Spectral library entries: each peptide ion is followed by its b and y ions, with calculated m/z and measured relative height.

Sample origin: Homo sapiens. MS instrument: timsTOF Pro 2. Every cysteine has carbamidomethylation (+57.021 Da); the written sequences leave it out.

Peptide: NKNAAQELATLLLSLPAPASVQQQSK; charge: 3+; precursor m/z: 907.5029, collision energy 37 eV
428.23 ... 373 <b4>
486.76 ... 578 <y9 2+>
490.26 ... 307 <y4>
521.27 ... 385 <b10 2+>
522.28 ... 60 <y10 2+>
570.80 ... 259 <y11 2+>
577.81 ... 451 <b11 2+>
627.32 ... 253 <b6>
627.35 ... 295 <y12 2+>
634.35 ... 247 <b12 2+>
670.86 ... 343 <y13 2+>
690.90 ... 144 <b13 2+>
717.39 ... 265 <y6>
727.40 ... 187 <y14 2+>
734.41 ... 331 <b14 2+>
756.36 ... 60 <b7>
790.95 ... 144 <b15 2+>
804.42 ... 78 <y7>
839.48 ... 265 <b16 2+>
840.49 ... 301 <y16 2+>
940.48 ... 138 <b9>
959.04 ... 156 <b19 2+>
972.51 ... 644 <y9>
1043.55 ... 277 <y10>
1047.59 ... 72 <y20 2+>
1140.60 ... 999 <y11>
1154.62 ... 283 <b11>
1253.68 ... 66 <y12>
1267.70 ... 235 <b12>
1340.72 ... 187 <y13>
1467.82 ... 60 <b14>
1580.90 ... 66 <b15>

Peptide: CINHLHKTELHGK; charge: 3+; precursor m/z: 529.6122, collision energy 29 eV
341.19 ... 656 <y3>
388.16 ... 250 <b3>
406.73 ... 437 <y7 2+>
452.23 ... 583 <b7 2+>
454.28 ... 229 <y4>
475.26 ... 479 <y8 2+>
525.22 ... 104 <b4>
531.81 ... 219 <y9 2+>
567.28 ... 624 <b9 2+>
583.32 ... 489 <y5>
600.34 ... 593 <y10 2+>
623.82 ... 114 <b10 2+>
638.31 ... 219 <b5>
657.36 ... 999 <y11 2+>
684.37 ... 937 <y6>
692.35 ... 104 <b11 2+>
713.90 ... 666 <y12 2+>
775.37 ... 208 <b6>
812.46 ... 510 <y7>
903.46 ... 104 <b7>
949.52 ... 375 <y8>
1004.51 ... 260 <b8>
1062.61 ... 281 <y9>

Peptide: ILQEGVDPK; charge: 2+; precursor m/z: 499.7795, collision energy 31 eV
244.17 ... 589 <y2>
355.23 ... 154 <b3>
359.19 ... 333 <y3>
458.26 ... 653 <y4>
484.28 ... 525 <b4>
515.28 ... 999 <y5>
644.33 ... 320 <y6>
772.38 ... 858 <y7>
885.47 ... 333 <y8>

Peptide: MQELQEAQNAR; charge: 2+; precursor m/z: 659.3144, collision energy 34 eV
246.16 ... 118 <y2>
260.11 ... 634 <b2>
360.20 ... 440 <y3>
389.15 ... 999 <b3>
488.26 ... 430 <y4>
502.23 ... 408 <b4>
559.29 ... 655 <y5>
630.29 ... 107 <b5>
688.34 ... 677 <y6>
816.40 ... 569 <y7>
929.48 ... 892 <y8>
1058.52 ... 548 <y9>
1186.58 ... 107 <y10>